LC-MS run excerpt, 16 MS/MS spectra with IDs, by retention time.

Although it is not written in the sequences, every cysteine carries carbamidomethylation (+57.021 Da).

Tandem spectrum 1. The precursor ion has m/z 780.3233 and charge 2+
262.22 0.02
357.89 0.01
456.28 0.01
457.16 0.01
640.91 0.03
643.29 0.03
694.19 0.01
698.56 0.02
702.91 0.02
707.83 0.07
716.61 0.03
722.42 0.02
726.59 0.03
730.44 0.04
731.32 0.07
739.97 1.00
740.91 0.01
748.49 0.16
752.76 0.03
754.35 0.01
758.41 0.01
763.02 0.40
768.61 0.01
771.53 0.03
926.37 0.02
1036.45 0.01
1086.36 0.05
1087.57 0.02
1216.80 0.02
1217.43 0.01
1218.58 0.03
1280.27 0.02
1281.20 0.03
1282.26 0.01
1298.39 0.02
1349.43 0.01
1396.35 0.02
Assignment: QM[+15.9949]VVCCNKM[+15.9949]DDK 90%
Calculated mass: 1558.6248 Da
Neutral mass: 1558.632 Da
Fragment ions: y2 at 262.22; y8 at 1086.36; y11^2 at 716.61; b8 at 1036.45; y6-18 at 748.49; b11-17 at 1396.35; precursor-18^2 at 771.53

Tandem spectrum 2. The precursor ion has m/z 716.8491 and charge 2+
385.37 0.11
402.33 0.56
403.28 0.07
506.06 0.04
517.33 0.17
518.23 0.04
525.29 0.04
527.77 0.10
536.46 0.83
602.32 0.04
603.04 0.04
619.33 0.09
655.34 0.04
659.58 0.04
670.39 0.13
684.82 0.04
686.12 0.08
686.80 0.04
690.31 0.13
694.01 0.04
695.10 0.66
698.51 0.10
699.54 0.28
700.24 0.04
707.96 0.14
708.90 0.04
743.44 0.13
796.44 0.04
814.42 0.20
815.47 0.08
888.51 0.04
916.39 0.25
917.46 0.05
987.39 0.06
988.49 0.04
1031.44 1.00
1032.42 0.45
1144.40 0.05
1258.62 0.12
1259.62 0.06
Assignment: TMETRAPEDLNR 99%
Calculated mass: 1431.6776 Da
Neutral mass: 1431.684 Da
Fragment ions: y3 at 402.33; y4 at 517.33; y6 at 743.44; y7 at 814.42; y9^2 at 536.46; b5 at 619.33; b6 at 690.31; b8 at 916.39; b9 at 1031.44; b11 at 1258.62; y7-18 at 796.44; b5-17 at 602.32; a8 at 888.51; b7-18^2 or y3-17 at 385.37; precursor-18^2 at 707.96; y3 isotope at 403.28; y4 isotope at 518.23; y7 isotope at 815.47; b8 isotope at 917.46; b9 isotope at 1032.42; b11 isotope at 1259.62

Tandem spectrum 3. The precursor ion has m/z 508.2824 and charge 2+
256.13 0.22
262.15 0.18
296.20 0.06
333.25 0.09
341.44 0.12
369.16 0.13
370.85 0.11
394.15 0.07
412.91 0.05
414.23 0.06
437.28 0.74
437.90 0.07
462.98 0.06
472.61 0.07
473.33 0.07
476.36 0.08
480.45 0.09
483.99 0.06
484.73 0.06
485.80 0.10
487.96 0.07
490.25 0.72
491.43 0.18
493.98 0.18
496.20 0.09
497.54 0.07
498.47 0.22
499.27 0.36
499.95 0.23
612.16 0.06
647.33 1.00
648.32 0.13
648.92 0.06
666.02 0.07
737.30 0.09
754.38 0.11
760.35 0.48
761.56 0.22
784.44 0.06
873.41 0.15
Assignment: AAILENAASR 99%
Calculated mass: 1014.5458 Da
Source protein: DUF2817 domain-containing protein (Tb06.26G9.1010, Q586Z8)
Location: 343-352
Protein's organism: Trypanosoma brucei
Neutral mass: 1014.550 Da
Fragment ions: y2 at 262.15; y3 at 333.25; y6 at 647.33; y7 at 760.35; y8 at 873.41; y8^2 at 437.28; b3 at 256.13; b4 at 369.16; b6 at 612.16; b8 at 754.38; b8-17 at 737.30; precursor-18^2 at 499.27; y6 isotope at 648.32

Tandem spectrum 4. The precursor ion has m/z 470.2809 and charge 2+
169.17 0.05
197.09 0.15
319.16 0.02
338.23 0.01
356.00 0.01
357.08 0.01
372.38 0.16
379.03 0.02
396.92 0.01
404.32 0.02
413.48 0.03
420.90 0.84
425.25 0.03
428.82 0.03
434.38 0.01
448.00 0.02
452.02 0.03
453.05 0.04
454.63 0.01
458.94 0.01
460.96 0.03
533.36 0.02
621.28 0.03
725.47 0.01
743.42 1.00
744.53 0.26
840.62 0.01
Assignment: VPPIVDATK 99%
Calculated mass: 938.5437 Da
Source protein: Peptidase M20/M25/M40, putative (Tb06.28F21.350, Q581E8)
Location: 340-348
Protein's organism: Trypanosoma brucei
Neutral mass: 938.547 Da
Fragment ions: y3 at 319.16; y5 at 533.36; y7 at 743.42; y7^2 at 372.38; y8^2 at 420.90; b2 at 197.09; b6 at 621.28; a2 at 169.17; y7 isotope at 744.53

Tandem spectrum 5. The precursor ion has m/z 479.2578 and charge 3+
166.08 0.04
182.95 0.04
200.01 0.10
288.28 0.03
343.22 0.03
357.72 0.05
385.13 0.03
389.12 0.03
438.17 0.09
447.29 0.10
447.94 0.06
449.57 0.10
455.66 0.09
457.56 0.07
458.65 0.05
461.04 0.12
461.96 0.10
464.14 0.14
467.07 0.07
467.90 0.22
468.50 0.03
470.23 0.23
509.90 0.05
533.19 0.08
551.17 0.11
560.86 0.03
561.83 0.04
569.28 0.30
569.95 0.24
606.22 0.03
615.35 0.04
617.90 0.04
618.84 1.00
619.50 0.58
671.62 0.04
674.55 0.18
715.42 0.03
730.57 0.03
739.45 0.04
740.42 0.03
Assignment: AQVYVLTKDEGGR 99%
Calculated mass: 1434.7467 Da
Source protein: Elongation factor TU, putative (Tb10.389.0070, Q388R1)
Location: 329-341
Protein's organism: Trypanosoma brucei
Neutral mass: 1434.752 Da
Fragment ions: y5 at 533.19; y8^2 at 438.17; y10^2 at 569.28; y11^2 at 618.84; y12^3 at 455.66; b2 at 200.01; b9^2 at 509.90; b2-17 at 182.95

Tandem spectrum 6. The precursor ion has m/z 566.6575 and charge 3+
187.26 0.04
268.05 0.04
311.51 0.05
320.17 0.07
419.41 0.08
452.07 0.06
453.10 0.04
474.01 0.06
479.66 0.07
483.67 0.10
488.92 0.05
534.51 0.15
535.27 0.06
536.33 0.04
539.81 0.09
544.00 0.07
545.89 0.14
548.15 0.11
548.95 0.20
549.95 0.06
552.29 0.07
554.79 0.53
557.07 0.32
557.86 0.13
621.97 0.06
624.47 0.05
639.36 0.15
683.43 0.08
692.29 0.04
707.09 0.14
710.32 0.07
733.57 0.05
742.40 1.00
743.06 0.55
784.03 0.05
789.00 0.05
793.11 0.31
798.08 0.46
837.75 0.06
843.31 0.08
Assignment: LTATM[+15.9949]VVEPTPVAPKK 90%
Calculated mass: 1696.9433 Da
Source protein: Cilia- and flagella-associated protein 36 (Tb10.70.1130, Q38B23)
Location: 246-261
Protein's organism: Trypanosoma brucei
Neutral mass: 1696.951 Da
Fragment ions: y6 at 639.36; y6^2 at 320.17; y8^2 at 419.41; y9^2 at 483.67; y13^2 at 707.09; y14^2 at 742.40; y15^2 at 793.11; b9^2 at 479.66; b8-18 at 843.31

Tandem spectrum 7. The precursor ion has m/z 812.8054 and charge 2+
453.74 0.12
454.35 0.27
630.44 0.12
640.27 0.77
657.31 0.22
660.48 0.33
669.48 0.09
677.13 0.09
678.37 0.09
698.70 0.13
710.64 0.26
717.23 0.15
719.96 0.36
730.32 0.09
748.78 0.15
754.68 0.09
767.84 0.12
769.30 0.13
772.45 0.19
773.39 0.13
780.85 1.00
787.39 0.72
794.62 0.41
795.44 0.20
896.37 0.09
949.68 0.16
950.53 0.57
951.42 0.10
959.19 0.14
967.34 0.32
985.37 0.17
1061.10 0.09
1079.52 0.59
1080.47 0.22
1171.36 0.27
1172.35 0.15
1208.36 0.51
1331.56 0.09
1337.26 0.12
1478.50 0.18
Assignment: GETEEEYM[+15.9949]WCM[+15.9949]K 99%
Calculated mass: 1623.5891 Da
Source protein: Adenosylhomocysteinase (Tb11.01.1350, Q383X0)
Location: 101-112
Protein's organism: Trypanosoma brucei
Neutral mass: 1623.596 Da
Fragment ions: y3 at 454.35; y4 at 640.27; y5 at 787.39; y6 at 950.53; y7 at 1079.52; y8 at 1208.36; y9 at 1337.26; y9^2 at 669.48; y10^2 at 719.96; b8 at 985.37; b9 at 1171.36; b10 at 1331.56; b11 at 1478.50; y5-18 at 769.30; y9-18^2 at 660.48; b6-18 at 657.31; b8-18 at 967.34; y6 isotope at 951.42; y7 isotope at 1080.47; b9 isotope at 1172.35

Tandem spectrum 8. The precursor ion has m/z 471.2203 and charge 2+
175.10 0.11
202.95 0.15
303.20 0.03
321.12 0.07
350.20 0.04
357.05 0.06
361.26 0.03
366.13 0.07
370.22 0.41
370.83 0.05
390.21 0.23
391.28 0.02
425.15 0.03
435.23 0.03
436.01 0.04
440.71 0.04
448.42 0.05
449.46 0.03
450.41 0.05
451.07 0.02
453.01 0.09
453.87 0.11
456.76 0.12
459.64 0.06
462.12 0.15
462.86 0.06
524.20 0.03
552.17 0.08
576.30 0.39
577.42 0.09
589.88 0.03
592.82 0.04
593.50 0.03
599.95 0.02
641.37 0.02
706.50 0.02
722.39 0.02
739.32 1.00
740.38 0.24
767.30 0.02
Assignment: AMYWSQR 99%
Calculated mass: 940.4225 Da
Source protein: Hsc70-interacting protein (Hip), putative (Tb03.5L5.520, Q580U1)
Location: 133-139
Protein's organism: Trypanosoma brucei
Neutral mass: 940.426 Da
Fragment ions: y2 at 303.20; y3 at 390.21; y4 at 576.30; y5 at 739.32; y5^2 at 370.22; b2 at 202.95; b3 at 366.13; b4 at 552.17; b6 at 767.30; y5-17 at 722.39; a4 at 524.20; y1 or a2 at 175.10; precursor-18^2 at 462.12; y3 isotope at 391.28; y4 isotope at 577.42; y5 isotope at 740.38

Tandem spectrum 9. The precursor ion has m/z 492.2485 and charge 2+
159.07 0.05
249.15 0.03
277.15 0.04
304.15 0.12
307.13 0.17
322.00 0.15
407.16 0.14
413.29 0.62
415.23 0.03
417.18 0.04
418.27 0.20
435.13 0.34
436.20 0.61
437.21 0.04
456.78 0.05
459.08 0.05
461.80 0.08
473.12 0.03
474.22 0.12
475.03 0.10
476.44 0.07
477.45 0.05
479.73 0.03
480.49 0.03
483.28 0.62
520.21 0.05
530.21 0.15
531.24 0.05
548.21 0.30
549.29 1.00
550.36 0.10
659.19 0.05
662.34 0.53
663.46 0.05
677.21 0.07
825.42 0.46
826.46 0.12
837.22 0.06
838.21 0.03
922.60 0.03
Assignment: ASYLLECK 99%
Calculated mass: 982.4794 Da
Source protein: Hsc70-interacting protein (Hip), putative (Tb03.5L5.520, Q580U1)
Location: 140-147
Protein's organism: Trypanosoma brucei
Neutral mass: 982.482 Da
Fragment ions: y2 at 307.13; y3 at 436.20; y4 at 549.29; y5 at 662.34; y6 at 825.42; y6^2 at 413.29; y7^2 at 456.78; b2 at 159.07; b3 at 322.00; b4 at 435.13; b5 at 548.21; b6 at 677.21; b7 at 837.22; y3-18 at 418.27; b3-18 at 304.15; b4-18 at 417.18; b5-18 at 530.21; b6-18 at 659.19; a4 at 407.16; a5 at 520.21; precursor-18^2 at 483.28; y3 isotope at 437.21; y4 isotope at 550.36; y5 isotope at 663.46; y6 isotope at 826.46; b7 isotope at 838.21

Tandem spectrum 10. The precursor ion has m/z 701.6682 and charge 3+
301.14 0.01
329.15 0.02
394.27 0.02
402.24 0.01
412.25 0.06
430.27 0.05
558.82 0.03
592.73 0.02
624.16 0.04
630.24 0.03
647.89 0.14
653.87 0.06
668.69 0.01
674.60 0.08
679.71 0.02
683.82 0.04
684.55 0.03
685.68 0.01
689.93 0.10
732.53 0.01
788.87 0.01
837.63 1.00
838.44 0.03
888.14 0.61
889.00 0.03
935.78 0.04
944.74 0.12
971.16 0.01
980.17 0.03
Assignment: GSALTPINM[+15.9949]ESGNFDSKYR 90%
Calculated mass: 2101.9739 Da
Source protein: Phosphotransferase (Tb10.70.5820, Q38C42)
Location: 260-278
Protein's organism: Trypanosoma brucei
Neutral mass: 2101.983 Da
Fragment ions: y14^2 at 837.63; y14^3 at 558.82; y15^2 at 888.14; y16^2 at 944.74; y16^3 at 630.24; y17^2 at 980.17; y17^3 at 653.87; b5 at 430.27; y17-18^3 at 647.89; b5-18 at 412.25

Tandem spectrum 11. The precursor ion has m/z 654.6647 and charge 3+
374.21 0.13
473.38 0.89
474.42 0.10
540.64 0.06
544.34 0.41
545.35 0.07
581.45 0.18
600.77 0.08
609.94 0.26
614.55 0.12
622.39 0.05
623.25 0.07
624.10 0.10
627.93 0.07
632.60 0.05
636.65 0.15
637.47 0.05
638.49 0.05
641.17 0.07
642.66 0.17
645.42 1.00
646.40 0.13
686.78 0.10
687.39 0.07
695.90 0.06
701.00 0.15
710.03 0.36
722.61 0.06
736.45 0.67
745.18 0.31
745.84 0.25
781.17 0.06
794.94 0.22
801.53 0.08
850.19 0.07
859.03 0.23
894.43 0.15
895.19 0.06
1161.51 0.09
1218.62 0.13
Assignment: VYVAHEDFAEGVTAVQAR 99%
Calculated mass: 1960.9643 Da
Source protein: Proteasome regulatory ATPase subunit 5 (Tb07.22O10.660, Q57XL9)
Location: 419-436
Protein's organism: Trypanosoma brucei
Neutral mass: 1960.972 Da
Fragment ions: y3 at 374.21; y4 at 473.38; y5 at 544.34; y6 at 645.42; y8 at 801.53; y12^2 at 632.60; b10 at 1161.51; b10^2 at 581.45; b11 at 1218.62; b11^2 at 609.94; b13^2 at 710.03; b14^2 at 745.18; b15^2 at 794.94; b16^2 at 859.03; b17^2 at 894.43; b11-18^2 at 600.77; b13-18^2 at 701.00; b14-18^2 at 736.45; y4 isotope at 474.42; y5 isotope at 545.35; y6 isotope at 646.40

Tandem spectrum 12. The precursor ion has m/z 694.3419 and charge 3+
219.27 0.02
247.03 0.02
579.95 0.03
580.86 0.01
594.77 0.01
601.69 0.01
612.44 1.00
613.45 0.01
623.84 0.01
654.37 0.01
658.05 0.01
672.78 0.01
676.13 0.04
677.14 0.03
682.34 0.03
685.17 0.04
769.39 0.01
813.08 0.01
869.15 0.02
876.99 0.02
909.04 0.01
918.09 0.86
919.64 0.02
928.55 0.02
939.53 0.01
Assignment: FVPISGWQGDNM[+15.9949]IEKSEK 90%
Calculated mass: 2079.9935 Da
Neutral mass: 2080.004 Da
Fragment ions: y15^3 at 579.95; y16^2 at 918.09; y16^3 at 612.44; b2 at 247.03

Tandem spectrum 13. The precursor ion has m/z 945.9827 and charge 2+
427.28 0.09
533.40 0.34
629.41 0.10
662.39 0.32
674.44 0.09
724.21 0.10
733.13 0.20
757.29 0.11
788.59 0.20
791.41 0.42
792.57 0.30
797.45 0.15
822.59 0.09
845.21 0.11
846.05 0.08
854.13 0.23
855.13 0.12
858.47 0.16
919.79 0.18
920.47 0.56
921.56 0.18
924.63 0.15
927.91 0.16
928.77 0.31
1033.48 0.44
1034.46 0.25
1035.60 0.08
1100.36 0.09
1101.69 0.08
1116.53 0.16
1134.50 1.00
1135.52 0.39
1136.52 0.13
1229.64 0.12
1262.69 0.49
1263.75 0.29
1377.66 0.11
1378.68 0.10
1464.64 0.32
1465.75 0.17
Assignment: ALLESDKTLEEENMIR 99%
Calculated mass: 1889.9404 Da
Source protein: aspartyl aminopeptidase (Tb03.3K10.500, Q57V45)
Location: 260-275
Protein's organism: Trypanosoma brucei
Neutral mass: 1889.951 Da
Fragment ions: y4 at 533.40; y5 at 662.39; y6 at 791.41; y7 at 920.47; y8 at 1033.48; y9 at 1134.50; y10 at 1262.69; y11 at 1377.66; y12 at 1464.64; y12^2 at 733.13; y13^2 at 797.45; y14^2 at 854.13; b4 at 427.28; b6 at 629.41; b7 at 757.29; b8 at 858.47; b11 at 1229.64; y9-18 at 1116.53; y13-18^2 at 788.59; y7 isotope at 921.56; y8 isotope at 1034.46; y9 isotope at 1135.52; y10 isotope at 1263.75; y11 isotope at 1378.68; y12 isotope at 1465.75

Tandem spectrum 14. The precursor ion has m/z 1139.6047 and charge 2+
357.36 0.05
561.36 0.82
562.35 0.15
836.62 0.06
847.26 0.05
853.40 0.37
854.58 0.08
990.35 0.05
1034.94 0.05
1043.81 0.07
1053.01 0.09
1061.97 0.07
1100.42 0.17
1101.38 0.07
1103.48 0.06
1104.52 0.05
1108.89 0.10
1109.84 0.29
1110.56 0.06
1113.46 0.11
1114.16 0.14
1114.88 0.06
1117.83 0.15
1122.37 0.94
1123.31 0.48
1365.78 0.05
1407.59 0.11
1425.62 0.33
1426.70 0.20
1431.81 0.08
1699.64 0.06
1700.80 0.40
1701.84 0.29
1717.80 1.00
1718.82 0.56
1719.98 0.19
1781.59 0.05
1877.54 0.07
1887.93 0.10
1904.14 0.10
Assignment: RLNNILEHISIQGNDGETVR 90%
Calculated mass: 2277.1826 Da
Neutral mass: 2277.195 Da
Fragment ions: y5 at 561.36; y8 at 847.26; y13 at 1425.62; y19^2 at 1061.97; b7 at 853.40; b8 at 990.35; b9 at 1103.48; b12 at 1431.81; b15 at 1717.80; b17 at 1904.14; y3-18 at 357.36; y13-18 at 1407.59; b7-17 at 836.62; b15-18 at 1699.64; b15-17 at 1700.80; y5 isotope at 562.35; b7 isotope at 854.58; b9 isotope at 1104.52; y13 isotope at 1426.70; b15-17 isotope at 1701.84; b15 isotope at 1718.82

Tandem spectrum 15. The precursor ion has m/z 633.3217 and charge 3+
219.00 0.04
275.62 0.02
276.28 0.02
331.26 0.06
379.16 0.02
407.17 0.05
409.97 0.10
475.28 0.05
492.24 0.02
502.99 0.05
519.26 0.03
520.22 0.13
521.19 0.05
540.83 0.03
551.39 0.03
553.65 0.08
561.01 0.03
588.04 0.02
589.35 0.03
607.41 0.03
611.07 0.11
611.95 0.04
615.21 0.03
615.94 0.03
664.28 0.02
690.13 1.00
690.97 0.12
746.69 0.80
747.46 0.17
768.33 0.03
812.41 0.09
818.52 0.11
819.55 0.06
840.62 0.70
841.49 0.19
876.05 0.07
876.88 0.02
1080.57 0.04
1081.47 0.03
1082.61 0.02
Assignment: FAGMISADRMPGLQFTR 99%
Calculated mass: 1896.9339 Da
Neutral mass: 1896.943 Da
Fragment ions: y4 at 551.39; y5 at 664.28; y7 at 818.52; y7^2 at 409.97; y9^2 at 553.65; y10^2 at 611.07; y12^2 at 690.13; y13^2 at 746.69; y15^2 at 840.62; y16^2 at 876.05; b2 at 219.00; b4 at 407.17; b5 at 520.22; b6 at 607.41; b10 at 1080.57; b10^2 at 540.83; a4 at 379.16; b5 isotope at 521.19; y7 isotope at 819.55; b10 isotope at 1081.47

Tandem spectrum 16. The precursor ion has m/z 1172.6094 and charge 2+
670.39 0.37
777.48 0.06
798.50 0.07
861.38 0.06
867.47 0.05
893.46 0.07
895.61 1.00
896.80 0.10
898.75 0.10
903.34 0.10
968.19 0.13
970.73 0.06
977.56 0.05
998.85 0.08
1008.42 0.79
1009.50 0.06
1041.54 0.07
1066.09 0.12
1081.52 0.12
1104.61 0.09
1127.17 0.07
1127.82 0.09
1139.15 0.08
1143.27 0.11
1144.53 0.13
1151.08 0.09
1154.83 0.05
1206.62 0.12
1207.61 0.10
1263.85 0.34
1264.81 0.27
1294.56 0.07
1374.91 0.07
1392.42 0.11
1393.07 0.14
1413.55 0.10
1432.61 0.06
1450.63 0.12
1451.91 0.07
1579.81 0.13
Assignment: ITDYLCWEGPTIPKPVLEGR 90%
Calculated mass: 2343.1933 Da
Neutral mass: 2343.204 Da
Fragment ions: y6 at 670.39; y7 at 798.50; y8 at 895.61; y11 at 1206.62; y12 at 1263.85; b8 at 1081.52; y13-18 at 1374.91; y9 or y17^2 at 1008.42; y8 isotope at 896.80; y11 isotope at 1207.61; y12 isotope at 1264.81

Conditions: Sample origin: Trypanosoma brucei. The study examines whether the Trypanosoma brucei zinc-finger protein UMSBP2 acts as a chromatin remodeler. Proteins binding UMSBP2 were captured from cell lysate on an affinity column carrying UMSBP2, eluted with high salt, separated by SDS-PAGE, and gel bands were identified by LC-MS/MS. Experimental condition: material: cell lysate; treatment: affinity pull-down with TbUMSBP2 bait; extract: high-salt eluate, SDS-PAGE gel band, tryptic digest. Protease used: trypsin. Acquisition: CID on LTQ Orbitrap. Low-resolution MS/MS; allow 0.5 m/z on fragment masses.